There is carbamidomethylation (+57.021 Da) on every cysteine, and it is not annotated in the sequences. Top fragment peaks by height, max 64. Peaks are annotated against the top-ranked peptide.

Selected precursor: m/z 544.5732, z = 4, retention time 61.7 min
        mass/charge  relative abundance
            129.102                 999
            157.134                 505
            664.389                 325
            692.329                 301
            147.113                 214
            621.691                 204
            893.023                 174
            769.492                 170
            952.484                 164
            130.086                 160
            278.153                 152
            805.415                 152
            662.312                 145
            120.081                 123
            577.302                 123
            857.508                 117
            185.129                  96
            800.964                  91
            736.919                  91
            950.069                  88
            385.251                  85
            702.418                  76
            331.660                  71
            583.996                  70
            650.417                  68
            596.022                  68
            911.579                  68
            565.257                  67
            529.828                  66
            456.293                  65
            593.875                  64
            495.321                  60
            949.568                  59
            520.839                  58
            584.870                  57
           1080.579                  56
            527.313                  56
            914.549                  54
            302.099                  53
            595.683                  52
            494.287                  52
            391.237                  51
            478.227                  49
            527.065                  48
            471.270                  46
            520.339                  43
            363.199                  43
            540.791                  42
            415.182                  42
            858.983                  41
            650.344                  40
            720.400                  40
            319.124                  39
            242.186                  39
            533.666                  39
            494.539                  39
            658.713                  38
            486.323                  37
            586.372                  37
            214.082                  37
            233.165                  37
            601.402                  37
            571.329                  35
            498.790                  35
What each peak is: y1+ 147.113 | y2+ 278.153 | y3+ 391.237 | y5+ 577.302 | y6+ 692.329 | y7+ 805.415 | y8+ 952.484 | y9+ 1080.579 | y9++ 540.791 | y15+++ 583.996 | y16+++ 621.691 | y17+++ 664.389 | b2+ 185.129 | b13+++ 495.321 | b14+++ 533.666 | b16++ 893.023 | b16+++ 595.683 | b17++ 949.568 | y1-H2O+ 129.102 | y1-NH3+ 130.086 | b5-H2O++ 233.165 | a2+ 157.134 | internal-LK 242.186 | internal-DGE 302.099 | internal-IDGE 415.182 | Imm-F 120.081 | b16+++ 13C 596.022 | b17++ 13C 950.069
Plausible peptides:
#1 ALKIGRQTKVKFIDGEIMK	0.99
Modifications: none
Elemental formula: C98H171N27O26S
Calculated monoisotopic mass: 2174.2609 Da
Intensity explained: 67%
Cleavages seen: 11 of 18
Protein: Transcriptional repressor CTCFL-like (LOC113503682, A0A7E5WLA4)
Species: Trichoplusia ni
Neutral mass: 2174.264 Da
Termini: one end was not made by the enzyme

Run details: Taxon: Trichoplusia ni. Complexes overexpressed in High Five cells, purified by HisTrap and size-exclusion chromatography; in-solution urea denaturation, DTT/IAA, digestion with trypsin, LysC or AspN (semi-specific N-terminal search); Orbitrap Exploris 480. Conditions of this sample: strain: High Five cells; material: purified recombinant human UBR4/KCMF1/CALM1 complex with copurified insect proteins; extract: HisTrap affinity and size-exclusion purification. The proteins underwent Asp-N digestion. MS/MS on Orbitrap Exploris 480, fragmentation by HCD.